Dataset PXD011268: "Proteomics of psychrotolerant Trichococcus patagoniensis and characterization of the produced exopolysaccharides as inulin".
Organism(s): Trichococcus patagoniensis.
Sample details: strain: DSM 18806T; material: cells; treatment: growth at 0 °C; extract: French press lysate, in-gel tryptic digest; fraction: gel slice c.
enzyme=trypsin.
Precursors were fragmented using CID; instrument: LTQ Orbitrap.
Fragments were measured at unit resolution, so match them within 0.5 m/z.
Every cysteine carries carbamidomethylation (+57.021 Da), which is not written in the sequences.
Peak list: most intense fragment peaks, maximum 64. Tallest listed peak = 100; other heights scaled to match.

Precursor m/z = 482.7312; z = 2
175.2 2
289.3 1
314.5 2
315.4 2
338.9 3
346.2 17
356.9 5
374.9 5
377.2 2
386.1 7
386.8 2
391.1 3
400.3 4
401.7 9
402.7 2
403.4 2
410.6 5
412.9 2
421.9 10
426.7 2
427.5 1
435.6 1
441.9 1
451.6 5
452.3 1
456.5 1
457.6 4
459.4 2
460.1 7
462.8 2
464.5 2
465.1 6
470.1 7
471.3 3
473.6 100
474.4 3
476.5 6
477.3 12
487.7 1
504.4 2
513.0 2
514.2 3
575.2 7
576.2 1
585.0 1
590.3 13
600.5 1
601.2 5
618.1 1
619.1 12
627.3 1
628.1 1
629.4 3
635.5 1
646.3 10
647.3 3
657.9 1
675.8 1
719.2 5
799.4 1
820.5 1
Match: SGTEIMGNR (prob. 0.99)
Modifications: none; Intensity explained: 59%; Bonds covered: 5 of 8; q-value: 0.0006; Source protein: Protein RecA (recA, A0A2T5ILH1); Protein positions: 235-243; Neutral mass: 963.448 Da
Fragment matches: 346.2 y3, 356.9 b4-H2O, 374.9 b4, 401.7 y7-H2O²⁺, 410.6 y7²⁺, 470.1 b5-H2O, 473.6 parent-H2O²⁺, 477.3 y4, 590.3 y5, 601.2 b6-H2O, 619.1 b6, 719.2 y6